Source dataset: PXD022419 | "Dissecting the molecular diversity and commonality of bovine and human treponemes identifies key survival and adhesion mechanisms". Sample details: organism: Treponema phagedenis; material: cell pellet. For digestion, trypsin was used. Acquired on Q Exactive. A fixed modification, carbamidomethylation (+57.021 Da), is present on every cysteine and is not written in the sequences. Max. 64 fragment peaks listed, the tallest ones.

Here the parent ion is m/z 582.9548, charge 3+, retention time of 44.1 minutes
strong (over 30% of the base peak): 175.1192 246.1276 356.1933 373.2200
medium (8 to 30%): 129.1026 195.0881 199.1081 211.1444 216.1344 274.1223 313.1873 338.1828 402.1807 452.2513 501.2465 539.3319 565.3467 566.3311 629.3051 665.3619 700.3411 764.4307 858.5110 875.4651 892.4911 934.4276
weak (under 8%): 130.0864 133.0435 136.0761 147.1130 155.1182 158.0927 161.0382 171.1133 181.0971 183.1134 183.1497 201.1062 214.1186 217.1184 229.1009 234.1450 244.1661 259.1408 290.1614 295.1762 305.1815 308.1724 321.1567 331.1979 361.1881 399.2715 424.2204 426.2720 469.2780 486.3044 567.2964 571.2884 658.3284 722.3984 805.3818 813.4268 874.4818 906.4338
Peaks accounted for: {"y1": 175.12, "b8": 934.43, "y5": 700.34, "y4": 629.31, "y2": 338.18, "y3": 501.25, "b7": 805.38, "a8": 906.43, "Imm-Y": 136.08, "y6": 813.43, "y2-NH3": 321.16, "b6-H2O": 658.33, "b3^2+": 158.09}
Leading candidate: TGRPYTEELAQYYR
Probability: 0.99
Mods: none; Precursor error: +3.0 ppm; Explained intensity: 20%; Cleavages seen: 8 of 13; Protein: Permease, YjgP/YjgQ family (FUT82_02960, A0A0B7GWF7); Observed mass: 1745.843 Da
Likely interfering peptide: CIQVVNFASK [z=2] - y1 147.11, y2 234.15, b2 274.12, y3 305.18, b3 402.18, y4 452.25, y6 665.36, y7 764.43, y8 892.49